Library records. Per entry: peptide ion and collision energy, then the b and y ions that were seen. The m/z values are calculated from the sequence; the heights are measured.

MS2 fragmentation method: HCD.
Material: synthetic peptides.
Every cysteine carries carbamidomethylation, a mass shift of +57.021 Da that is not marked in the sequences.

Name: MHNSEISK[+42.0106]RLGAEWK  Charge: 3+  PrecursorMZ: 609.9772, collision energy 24
147.113=0.040 = y1; 269.107=0.340 = b2; 333.192=0.170 = y2; 383.150=0.030 = b3
558.812=0.010 = y9++; 590.293=0.010 = y5; 599.224=0.030 = b5; 615.354=0.070 = y10++
619.819=0.030 = b10++; 679.875=0.030 = y11++; 683.848=0.030 = b12++; 723.391=0.150 = y12++
748.370=0.390 = b13++; 780.412=1.000 = y13++; 841.409=0.040 = b14++; 848.942=0.170 = y14++

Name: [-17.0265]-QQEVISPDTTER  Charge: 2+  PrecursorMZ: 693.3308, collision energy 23
175.119=0.010 = y1; 240.098=0.110 = b2; 359.672=0.010 = y6++; 369.140=0.450 = b3
468.209=0.690 = b4; 506.257=0.020 = y4; 509.264=0.010 = y9++; 581.293=0.180 = b5
621.284=0.020 = y5; 668.325=0.100 = b6; 718.337=0.440 = y6; 805.369=1.000 = y7
918.453=0.490 = y8; 1017.521=0.040 = y9

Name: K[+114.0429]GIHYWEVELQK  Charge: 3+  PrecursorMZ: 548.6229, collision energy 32
147.113=0.710 = y1; 275.171=0.290 = y2; 275.658=0.110 = b4++; 388.255=0.420 = y3
413.251=0.100 = b3; 514.751=0.230 = b7++; 517.298=0.480 = y4; 547.779=0.100 = y8++
550.310=0.290 = b4; 564.285=0.200 = b8++; 616.366=0.560 = y5; 701.362=0.340 = y11++
713.373=0.220 = b5; 745.409=1.000 = y6; 931.488=0.720 = y7; 1028.495=0.100 = b7
1094.552=0.230 = y8; 1256.606=0.160 = b9